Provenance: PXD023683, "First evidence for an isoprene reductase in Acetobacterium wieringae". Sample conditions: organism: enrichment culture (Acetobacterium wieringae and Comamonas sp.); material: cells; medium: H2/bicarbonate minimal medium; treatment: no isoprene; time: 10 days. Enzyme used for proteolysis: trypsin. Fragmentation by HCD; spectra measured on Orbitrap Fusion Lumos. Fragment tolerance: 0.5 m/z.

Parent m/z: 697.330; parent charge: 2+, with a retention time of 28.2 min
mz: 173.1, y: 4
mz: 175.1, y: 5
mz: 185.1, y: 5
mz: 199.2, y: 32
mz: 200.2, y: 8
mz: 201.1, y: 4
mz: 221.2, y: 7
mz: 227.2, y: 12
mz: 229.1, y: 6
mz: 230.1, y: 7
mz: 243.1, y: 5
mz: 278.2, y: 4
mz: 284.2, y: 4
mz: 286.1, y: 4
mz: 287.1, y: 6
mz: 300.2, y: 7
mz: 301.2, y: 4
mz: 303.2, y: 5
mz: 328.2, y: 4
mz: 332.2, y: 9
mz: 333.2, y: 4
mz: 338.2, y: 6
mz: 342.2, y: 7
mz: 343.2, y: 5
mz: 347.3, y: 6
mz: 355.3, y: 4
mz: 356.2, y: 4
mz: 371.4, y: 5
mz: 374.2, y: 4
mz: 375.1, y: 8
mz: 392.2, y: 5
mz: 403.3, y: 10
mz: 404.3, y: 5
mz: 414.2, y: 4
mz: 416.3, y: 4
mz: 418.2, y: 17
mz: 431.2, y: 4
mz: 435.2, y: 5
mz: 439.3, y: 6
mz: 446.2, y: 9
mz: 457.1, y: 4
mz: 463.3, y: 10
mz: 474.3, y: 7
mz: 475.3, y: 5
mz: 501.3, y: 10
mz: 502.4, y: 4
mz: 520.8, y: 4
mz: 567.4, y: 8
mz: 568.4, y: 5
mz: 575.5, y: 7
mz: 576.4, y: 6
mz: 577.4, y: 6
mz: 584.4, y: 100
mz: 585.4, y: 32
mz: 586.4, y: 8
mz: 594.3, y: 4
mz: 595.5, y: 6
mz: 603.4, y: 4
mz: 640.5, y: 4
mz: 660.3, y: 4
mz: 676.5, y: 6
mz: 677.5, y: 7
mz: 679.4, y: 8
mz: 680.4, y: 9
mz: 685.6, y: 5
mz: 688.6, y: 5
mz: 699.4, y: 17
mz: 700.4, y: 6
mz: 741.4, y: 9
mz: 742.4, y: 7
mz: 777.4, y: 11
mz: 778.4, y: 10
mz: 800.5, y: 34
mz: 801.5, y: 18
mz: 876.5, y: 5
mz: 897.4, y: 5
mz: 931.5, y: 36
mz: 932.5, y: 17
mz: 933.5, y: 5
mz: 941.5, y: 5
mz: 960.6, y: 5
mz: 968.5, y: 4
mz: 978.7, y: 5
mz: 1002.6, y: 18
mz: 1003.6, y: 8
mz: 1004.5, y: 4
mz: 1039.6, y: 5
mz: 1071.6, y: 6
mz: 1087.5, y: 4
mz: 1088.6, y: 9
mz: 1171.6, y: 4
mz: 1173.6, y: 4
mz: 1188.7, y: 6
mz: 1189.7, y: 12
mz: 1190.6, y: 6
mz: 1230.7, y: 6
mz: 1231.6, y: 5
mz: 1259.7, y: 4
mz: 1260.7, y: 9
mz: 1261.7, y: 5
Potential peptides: {"YGGNAMTDPALQR": "near certain"}
Calculated monoisotopic mass: 1392.6456 Da
Matched intensity: 44%
Precursor neutral mass: 1392.645 Da
Marked peaks: y5 at 584.4 | y8 at 931.5 | y7 at 800.5 | y5 M+1 at 585.4 | y9 at 1002.6 | y7 M+1 at 801.5 | y8 M+1 at 932.5 | y6 at 699.4 | b5 at 463.3 | b5-NH3 at 446.2 | y9 M+1 at 1003.6 | y5-NH3 at 567.4 | b4-NH3 at 375.1 | b2 at 221.2 | y12 at 1230.7 | y6 M+1 at 700.4 | y2 at 303.2 | y1 at 175.1 | b4 at 392.2 | a5 at 435.2 | y12 M+1 at 1231.6 | b3 at 278.2 | y3 at 416.3 | y11 at 1173.6 | b6 at 594.3 | b4-H2O at 374.2